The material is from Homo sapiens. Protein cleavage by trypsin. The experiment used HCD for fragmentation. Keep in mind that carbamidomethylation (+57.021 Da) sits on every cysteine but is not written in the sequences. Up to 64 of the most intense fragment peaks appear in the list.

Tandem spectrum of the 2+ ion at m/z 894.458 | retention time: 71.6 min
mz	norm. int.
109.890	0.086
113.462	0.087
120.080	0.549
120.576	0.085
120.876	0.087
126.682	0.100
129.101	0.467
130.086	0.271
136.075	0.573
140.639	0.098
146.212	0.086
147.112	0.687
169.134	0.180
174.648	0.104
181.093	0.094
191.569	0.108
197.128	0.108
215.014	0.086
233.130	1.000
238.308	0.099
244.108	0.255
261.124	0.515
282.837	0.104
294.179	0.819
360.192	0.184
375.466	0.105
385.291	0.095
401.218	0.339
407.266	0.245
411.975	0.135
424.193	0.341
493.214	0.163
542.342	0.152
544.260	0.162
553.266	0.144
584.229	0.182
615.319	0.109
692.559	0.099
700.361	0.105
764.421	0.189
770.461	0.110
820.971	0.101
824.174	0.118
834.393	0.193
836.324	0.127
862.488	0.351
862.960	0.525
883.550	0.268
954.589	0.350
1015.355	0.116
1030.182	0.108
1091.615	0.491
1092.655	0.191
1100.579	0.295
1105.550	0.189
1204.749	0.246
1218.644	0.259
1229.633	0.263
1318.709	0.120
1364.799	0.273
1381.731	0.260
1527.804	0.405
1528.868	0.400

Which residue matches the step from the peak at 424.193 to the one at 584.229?
The peaks are 160.036 apart, matching cysteine (C) with carbamidomethylation with residue mass 160.031.

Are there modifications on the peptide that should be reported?
Yes (oxidation on M1).

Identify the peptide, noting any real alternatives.
M(ox)IYCIHALSLYLFK
Reliability: high

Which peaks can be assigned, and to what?
ion	m/z
y(1)	147.112
y(2)	294.179
y(3)	407.266
y(9)	1091.615
y(12)	1527.804
b(2)	261.124
b(3)	424.193
b(4)	584.229
b(9)^2+	553.266
y(1)-H2O	129.101
y(1)-NH3	130.086
b(2)-CH4SO	197.128
b(3)-CH4SO	360.192
b(9)-H2O^2+	544.260
a(2)	233.130
imm(F)	120.080
imm(Y)	136.075